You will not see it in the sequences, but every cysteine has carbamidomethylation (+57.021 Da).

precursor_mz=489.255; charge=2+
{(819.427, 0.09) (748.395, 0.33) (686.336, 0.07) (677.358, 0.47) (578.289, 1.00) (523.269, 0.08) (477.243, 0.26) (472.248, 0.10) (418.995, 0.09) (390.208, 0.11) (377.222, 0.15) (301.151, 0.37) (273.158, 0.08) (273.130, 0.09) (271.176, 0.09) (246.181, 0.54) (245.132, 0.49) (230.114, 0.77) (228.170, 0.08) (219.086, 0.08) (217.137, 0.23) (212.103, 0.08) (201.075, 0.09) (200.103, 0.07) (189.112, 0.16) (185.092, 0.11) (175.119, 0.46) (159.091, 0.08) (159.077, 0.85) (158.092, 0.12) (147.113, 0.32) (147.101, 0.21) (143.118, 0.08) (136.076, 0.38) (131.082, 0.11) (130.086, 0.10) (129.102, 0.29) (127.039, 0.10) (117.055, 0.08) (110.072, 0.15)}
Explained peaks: 131.082 is a2, 158.092 is y1-NH3, 159.077 is b2, 175.119 is y1, 200.103 is internal-GAA, 212.103 is b3-H2O, 230.114 is b3, 273.158 is a4, 301.151 is b4, 390.208 is y4, 477.243 is y5, 578.289 is y6, 677.358 is y7, 748.395 is y8, 819.427 is y9
Best match: TGAAVTSSAGR - 99%
Modifications: none; Formula: C38H68N14O16; Calculated mass: 976.4938 Da; Intensity explained: 55%; Backbone bonds with an ion: 7 of 10; Protein: Uncharacterized protein (CHLRE_03g156700v5, A0A2K3DW27); Protein positions: 1403-1413; Organism: Chlamydomonas reinhardtii; Neutral mass: 976.495 Da; Residues the ladder does not order: T1-G2, S8-G10

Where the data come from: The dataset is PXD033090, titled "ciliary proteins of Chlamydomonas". The biological source of the sample is Chlamydomonas reinhardtii. Recorded for this sample: strain: 21gr (CC-1690, mt+); genotype: wild type; material: cilia. Enzyme: trypsin. Measured on Q Exactive HF (HCD).